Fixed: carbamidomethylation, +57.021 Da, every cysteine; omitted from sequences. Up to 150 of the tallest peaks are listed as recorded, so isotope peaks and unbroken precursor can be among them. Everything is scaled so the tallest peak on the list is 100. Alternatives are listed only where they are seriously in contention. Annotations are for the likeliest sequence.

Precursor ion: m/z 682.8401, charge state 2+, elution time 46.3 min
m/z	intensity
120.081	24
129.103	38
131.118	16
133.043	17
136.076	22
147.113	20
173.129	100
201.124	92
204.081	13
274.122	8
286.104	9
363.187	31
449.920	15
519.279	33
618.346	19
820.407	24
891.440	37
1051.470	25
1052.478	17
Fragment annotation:
ion	m/z
y1	147.113
y3	363.187
y5	519.279
y6	618.346
y8	820.407
y9	891.440
y10	1051.470
b2	201.124
y1-H2O	129.103
a2	173.129
internal LC	274.122
imm(C(cam))	133.043
y10 isotope	1052.478
Peptide: SLLCASDVGVSEK, probability 0.99
Mods: only the fixed ones
Elemental formula: C56H97N15O22S
Calculated mass: 1363.6653 Da
Cleavages seen: 8 of 12
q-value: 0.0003
Source protein: Alpha-2-macroglobulin (A2M, F6QAD8)
Measured neutral mass: 1363.666 Da
Specificity: one end was not made by the enzyme
Order not fixed by the main ion series: S1-L2, S6-D7, G9-V10, S11-E12

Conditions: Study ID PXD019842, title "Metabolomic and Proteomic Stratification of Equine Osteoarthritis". Sampled organism(s): Equus caballus. Sample conditions: material: synovial fluid; extract: ProteoMiner depleted. Digestion enzyme: trypsin. The peptides were measured on Q Exactive.